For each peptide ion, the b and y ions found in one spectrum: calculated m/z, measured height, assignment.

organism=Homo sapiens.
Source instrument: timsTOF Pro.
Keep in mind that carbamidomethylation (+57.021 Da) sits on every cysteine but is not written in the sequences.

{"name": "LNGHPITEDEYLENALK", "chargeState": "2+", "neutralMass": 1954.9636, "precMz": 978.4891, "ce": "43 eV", "mass_to_charge": [979.509, 632.352, 422.215, 445.277, 977.469, 1223.579, 331.234, 574.320, 733.399, 687.404, 850.467, 1696.781], "rel": [100, 84, 81, 79, 55, 46, 42, 41, 34, 14, 12, 12], "ion": ["y(8)", "b(6)", "b(4)", "y(4)", "b(9)", "y(10)", "y(3)", "y(5)", "b(7)", "y(6)", "y(7)", "b(15)"]}

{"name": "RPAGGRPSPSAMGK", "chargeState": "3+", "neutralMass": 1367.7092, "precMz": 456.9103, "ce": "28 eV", "mass_to_charge": [517.778, 204.134, 482.260, 583.298, 611.809, 493.244, 439.241, 963.512, 677.329, 590.297, 1044.526, 346.701, 298.175, 987.504, 774.381, 335.175, 606.811, 382.220, 390.217, 779.427, 339.168, 1115.563, 1212.615], "rel": [100, 79, 73, 53, 52, 47, 45, 40, 38, 37, 35, 31, 31, 31, 30, 19, 18, 17, 17, 11, 7, 7, 7], "ion": ["b(11)^2", "y(2)", "b(10)^2", "b(12)^2", "b(13)^2", "y(5)", "b(5)", "b(10)", "y(7)", "y(6)", "y(11)", "b(7)^2", "b(6)^2", "y(10)", "y(8)", "y(3)", "y(13)^2", "b(4)", "b(8)^2", "b(8)", "y(7)^2", "y(12)", "y(13)"]}

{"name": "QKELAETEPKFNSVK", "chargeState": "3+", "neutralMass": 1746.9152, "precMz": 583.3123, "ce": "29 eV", "mass_to_charge": [410.240, 525.285, 699.367, 800.415, 474.761, 801.412, 948.515, 819.472, 929.457, 751.878, 1049.563, 577.806], "rel": [100, 81, 68, 56, 42, 40, 39, 38, 32, 25, 19, 9], "ion": ["y(7)^2", "y(9)^2", "b(6)", "b(7)", "y(8)^2", "b(14)^2", "y(8)", "y(7)", "b(8)", "b(13)^2", "y(9)", "b(10)^2"]}

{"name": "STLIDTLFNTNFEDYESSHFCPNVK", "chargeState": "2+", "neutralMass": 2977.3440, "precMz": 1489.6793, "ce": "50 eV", "mass_to_charge": [631.330, 617.308, 457.277, 891.482, 764.376], "rel": [100, 81, 53, 45, 21], "ion": ["b(6)", "y(5)", "y(4)", "b(8)", "y(6)"]}

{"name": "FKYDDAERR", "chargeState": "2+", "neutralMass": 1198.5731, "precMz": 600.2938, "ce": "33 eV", "mass_to_charge": [646.327, 276.171, 439.234, 869.368, 331.220, 554.261, 924.417, 531.300, 761.354, 1025.469, 460.263, 669.288], "rel": [100, 86, 73, 62, 59, 54, 52, 51, 42, 39, 34, 30], "ion": ["y(5)", "b(2)", "b(3)", "b(7)", "y(2)", "b(4)", "y(7)", "y(4)", "y(6)", "b(8)", "y(3)", "b(5)"]}

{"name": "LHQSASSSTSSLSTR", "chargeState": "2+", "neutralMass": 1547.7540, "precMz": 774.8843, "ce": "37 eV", "mass_to_charge": [925.458, 1012.491, 838.427, 379.209, 1170.560, 650.347, 1083.528, 251.150, 1298.618], "rel": [100, 76, 64, 55, 44, 40, 38, 24, 20], "ion": ["y(9)", "y(10)", "y(8)", "b(3)", "y(12)", "y(6)", "y(11)", "b(2)", "y(13)"]}

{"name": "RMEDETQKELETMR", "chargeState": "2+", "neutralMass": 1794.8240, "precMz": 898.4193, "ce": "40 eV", "mass_to_charge": [890.367, 649.334, 407.207, 532.218, 762.309, 661.261, 1135.578], "rel": [100, 79, 72, 58, 42, 30, 14], "ion": ["b(7)", "y(5)", "y(3)", "b(4)", "b(6)", "b(5)", "y(9)"]}

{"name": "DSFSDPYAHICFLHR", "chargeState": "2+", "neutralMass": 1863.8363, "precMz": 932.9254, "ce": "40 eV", "mass_to_charge": [425.262, 552.194, 1313.657, 883.347, 732.361, 312.178, 1133.490, 350.135, 982.504, 845.445, 572.330, 649.246, 1020.406], "rel": [100, 96, 96, 91, 89, 85, 65, 54, 48, 28, 24, 24, 24], "ion": ["y(3)", "b(5)", "y(10)", "b(8)", "y(5)", "y(2)", "b(10)", "b(3)", "y(7)", "y(6)", "y(4)", "b(6)", "b(9)"]}

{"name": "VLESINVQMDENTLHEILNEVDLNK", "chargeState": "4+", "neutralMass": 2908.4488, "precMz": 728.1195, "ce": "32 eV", "mass_to_charge": [656.361, 342.202, 769.415, 890.957, 542.318, 826.436, 717.378, 883.488, 1078.020, 1013.991, 593.819, 1014.529, 948.471, 831.421, 374.240, 755.430, 1186.631, 489.267, 588.335, 944.505], "rel": [100, 44, 42, 39, 37, 33, 28, 27, 24, 23, 22, 18, 17, 16, 15, 15, 13, 8, 6, 6], "ion": ["b(6)", "b(3)", "y(13)^2", "y(15)^2", "b(5)", "y(14)^2", "y(6)", "b(8)", "y(18)^2", "y(17)^2", "y(10)^2", "b(9)", "y(16)^2", "y(7)", "y(3)", "b(7)", "y(10)", "y(4)", "y(5)", "y(8)"]}

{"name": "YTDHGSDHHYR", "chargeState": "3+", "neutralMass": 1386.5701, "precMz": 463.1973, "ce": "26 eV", "mass_to_charge": [504.723, 612.300, 871.381, 475.241, 562.237, 436.194, 338.182, 612.761, 306.654, 407.683, 661.258, 517.204, 727.327, 776.285, 814.359], "rel": [100, 84, 59, 49, 46, 42, 40, 30, 27, 21, 15, 12, 11, 6, 6], "ion": ["y(8)^2", "y(4)", "y(7)", "y(3)", "y(9)^2", "y(7)^2", "y(2)", "y(10)^2", "y(4)^2", "y(6)^2", "b(6)", "b(4)", "y(5)", "b(7)", "y(6)"]}

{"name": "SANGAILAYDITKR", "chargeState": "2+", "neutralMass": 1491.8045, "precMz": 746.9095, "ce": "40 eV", "mass_to_charge": [866.473, 795.436, 979.557, 330.141, 517.346, 303.214, 514.262, 401.178, 404.262, 1334.743, 1163.678, 273.119, 632.373, 1092.641], "rel": [100, 86, 80, 76, 68, 67, 66, 53, 52, 52, 43, 29, 29, 15], "ion": ["y(7)", "y(6)", "y(8)", "b(4)", "y(4)", "y(2)", "b(6)", "b(5)", "y(3)", "y(12)", "y(10)", "b(3)", "y(5)", "y(9)"]}

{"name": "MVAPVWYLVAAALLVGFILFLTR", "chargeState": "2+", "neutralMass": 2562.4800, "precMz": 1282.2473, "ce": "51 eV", "mass_to_charge": [536.319, 847.417, 498.274, 966.577, 1065.646, 960.501, 1362.851, 1272.681, 909.556, 649.403, 762.487, 1059.570, 1130.607, 1291.814, 1201.644, 1385.765, 684.354, 1504.925, 389.251], "rel": [100, 84, 79, 75, 69, 66, 61, 55, 52, 42, 34, 34, 34, 34, 33, 19, 18, 16, 15], "ion": ["y(4)", "b(7)", "b(5)", "y(8)", "y(9)", "b(8)", "y(12)", "b(12)", "y(7)", "y(5)", "y(6)", "b(9)", "b(10)", "y(11)", "b(11)", "b(13)", "b(6)", "y(14)", "y(3)"]}